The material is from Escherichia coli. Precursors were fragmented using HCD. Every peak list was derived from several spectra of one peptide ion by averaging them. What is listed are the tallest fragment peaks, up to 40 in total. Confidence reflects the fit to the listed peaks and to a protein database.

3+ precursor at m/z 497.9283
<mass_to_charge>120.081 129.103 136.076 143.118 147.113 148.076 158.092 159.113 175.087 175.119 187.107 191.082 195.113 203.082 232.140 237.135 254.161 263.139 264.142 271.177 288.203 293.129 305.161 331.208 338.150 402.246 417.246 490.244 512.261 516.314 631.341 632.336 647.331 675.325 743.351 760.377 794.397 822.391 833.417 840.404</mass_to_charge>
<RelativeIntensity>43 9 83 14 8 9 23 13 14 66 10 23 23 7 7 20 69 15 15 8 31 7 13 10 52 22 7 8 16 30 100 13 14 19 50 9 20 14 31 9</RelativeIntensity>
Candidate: SVVFGGFASHSVAAR
Conf.: 60%
Not ruled out: other (prob. 40%)
Annotation:
175.12	y1
187.11	b2
158.09	y1-17
159.11	a2
120.08	F immonium